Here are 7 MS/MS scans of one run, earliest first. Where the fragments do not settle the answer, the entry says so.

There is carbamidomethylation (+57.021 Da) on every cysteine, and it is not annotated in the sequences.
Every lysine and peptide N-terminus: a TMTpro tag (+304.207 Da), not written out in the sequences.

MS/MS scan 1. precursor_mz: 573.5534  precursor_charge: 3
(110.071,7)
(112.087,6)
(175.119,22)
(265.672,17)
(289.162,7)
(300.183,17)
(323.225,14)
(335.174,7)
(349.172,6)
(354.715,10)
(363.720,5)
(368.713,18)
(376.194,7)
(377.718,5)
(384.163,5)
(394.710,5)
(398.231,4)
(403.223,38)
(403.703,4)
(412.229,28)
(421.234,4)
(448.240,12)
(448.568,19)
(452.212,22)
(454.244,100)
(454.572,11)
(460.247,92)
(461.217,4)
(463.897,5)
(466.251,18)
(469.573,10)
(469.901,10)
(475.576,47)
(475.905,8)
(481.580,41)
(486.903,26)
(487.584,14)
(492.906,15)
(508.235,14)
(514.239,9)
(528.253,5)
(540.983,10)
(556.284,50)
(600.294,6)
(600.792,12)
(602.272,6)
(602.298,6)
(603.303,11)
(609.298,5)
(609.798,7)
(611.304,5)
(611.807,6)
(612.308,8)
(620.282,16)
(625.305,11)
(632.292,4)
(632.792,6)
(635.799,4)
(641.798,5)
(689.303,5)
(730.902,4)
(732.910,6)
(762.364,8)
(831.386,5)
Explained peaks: no assignments
Assignment: unidentified

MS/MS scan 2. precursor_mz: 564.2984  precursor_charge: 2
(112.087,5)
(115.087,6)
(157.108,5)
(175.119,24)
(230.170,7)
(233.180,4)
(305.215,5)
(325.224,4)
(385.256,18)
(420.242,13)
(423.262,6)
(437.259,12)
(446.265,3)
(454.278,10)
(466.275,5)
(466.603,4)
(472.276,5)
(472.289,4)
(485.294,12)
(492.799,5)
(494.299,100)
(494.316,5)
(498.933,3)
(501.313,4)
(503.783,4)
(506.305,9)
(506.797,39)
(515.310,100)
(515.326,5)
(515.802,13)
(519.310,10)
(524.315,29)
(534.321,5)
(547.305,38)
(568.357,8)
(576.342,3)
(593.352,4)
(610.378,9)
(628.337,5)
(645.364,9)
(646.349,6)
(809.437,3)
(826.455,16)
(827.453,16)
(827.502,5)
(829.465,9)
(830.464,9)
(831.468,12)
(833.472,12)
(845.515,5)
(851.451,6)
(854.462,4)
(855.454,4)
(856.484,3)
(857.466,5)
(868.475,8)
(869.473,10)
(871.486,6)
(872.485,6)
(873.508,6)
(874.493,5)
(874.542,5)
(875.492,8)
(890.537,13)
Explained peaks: no assignments
Assignment: no peptide assigned

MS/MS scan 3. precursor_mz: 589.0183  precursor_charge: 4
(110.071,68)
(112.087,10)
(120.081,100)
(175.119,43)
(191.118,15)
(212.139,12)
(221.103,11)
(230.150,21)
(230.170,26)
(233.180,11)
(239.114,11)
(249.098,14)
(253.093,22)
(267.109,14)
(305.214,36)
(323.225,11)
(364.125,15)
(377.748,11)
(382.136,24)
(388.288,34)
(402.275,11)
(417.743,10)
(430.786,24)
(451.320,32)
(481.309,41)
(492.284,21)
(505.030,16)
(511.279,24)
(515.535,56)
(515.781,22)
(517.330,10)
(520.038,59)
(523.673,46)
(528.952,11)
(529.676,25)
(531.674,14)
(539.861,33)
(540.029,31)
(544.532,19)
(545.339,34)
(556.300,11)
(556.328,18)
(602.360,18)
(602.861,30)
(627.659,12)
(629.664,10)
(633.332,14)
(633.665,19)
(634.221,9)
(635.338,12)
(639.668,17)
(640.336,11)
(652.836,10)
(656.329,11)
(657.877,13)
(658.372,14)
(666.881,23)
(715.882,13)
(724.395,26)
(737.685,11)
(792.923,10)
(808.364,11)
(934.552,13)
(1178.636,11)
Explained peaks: no assignments
Assignment: none found

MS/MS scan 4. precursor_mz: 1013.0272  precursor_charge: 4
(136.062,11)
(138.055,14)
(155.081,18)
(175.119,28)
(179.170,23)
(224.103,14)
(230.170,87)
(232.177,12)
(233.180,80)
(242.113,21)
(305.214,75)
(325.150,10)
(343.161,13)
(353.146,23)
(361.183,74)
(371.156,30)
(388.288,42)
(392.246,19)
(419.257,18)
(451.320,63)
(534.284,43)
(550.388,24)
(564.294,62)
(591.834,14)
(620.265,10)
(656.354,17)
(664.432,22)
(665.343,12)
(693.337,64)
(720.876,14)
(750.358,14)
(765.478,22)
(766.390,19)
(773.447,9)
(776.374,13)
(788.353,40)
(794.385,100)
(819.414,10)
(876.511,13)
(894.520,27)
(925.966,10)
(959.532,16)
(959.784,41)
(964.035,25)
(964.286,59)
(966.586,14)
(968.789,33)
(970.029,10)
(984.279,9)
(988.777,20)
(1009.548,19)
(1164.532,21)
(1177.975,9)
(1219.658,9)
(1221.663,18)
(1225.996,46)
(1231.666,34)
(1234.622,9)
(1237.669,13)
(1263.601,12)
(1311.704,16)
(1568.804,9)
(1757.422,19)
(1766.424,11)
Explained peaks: no assignments
Assignment: unidentified

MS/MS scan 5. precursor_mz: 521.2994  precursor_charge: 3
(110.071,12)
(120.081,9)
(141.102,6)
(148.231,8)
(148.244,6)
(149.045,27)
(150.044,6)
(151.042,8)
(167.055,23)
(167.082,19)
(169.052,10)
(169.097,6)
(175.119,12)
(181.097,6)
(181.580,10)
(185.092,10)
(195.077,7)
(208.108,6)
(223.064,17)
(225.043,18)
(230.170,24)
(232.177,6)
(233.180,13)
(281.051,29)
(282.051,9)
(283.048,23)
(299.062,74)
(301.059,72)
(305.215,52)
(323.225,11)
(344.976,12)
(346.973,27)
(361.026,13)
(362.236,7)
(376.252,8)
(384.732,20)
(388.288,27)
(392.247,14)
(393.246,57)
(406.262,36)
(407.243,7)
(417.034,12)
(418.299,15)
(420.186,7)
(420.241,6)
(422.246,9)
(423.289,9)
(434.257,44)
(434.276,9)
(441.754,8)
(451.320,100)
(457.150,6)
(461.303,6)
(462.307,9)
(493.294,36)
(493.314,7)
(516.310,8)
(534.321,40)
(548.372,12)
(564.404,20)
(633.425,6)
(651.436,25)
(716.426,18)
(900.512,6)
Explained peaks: no assignments
Assignment: no confident match

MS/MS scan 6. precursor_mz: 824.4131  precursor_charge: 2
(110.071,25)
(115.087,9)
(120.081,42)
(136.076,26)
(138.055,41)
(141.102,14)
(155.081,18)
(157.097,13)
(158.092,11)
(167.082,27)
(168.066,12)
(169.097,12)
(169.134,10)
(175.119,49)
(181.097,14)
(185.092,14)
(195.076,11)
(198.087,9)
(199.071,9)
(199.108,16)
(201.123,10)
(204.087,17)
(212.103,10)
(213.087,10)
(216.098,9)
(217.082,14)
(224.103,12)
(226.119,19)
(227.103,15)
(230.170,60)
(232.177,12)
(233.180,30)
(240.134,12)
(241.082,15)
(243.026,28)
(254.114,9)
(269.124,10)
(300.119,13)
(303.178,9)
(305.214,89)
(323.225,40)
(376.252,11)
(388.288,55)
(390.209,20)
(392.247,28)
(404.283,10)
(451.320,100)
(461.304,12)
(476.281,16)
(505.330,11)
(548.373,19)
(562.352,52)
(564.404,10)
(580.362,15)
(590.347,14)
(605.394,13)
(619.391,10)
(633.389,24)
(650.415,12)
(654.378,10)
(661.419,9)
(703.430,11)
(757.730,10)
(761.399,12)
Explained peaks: no assignments
Assignment: no confident match

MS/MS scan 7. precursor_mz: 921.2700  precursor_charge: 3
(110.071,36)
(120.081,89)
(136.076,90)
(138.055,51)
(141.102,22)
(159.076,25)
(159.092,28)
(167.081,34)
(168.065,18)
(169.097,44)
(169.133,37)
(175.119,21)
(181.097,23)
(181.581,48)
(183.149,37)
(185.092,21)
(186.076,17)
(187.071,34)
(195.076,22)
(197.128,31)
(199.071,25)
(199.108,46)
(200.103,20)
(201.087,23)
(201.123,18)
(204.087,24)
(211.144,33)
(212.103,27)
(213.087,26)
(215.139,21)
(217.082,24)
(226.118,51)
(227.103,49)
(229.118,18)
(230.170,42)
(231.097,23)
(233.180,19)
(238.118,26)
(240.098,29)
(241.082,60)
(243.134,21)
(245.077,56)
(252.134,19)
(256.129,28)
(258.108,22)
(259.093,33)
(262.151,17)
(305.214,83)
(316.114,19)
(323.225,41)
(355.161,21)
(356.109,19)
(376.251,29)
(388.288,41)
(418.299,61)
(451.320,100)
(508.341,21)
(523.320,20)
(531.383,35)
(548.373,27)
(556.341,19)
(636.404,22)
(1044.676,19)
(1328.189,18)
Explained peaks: no assignments
Assignment: unidentified

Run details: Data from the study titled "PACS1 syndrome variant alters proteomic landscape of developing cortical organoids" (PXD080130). Sample: Homo sapiens. The proteins underwent trypsin digestion. Mass spectrometer Orbitrap Fusion Lumos, fragmentation HCD.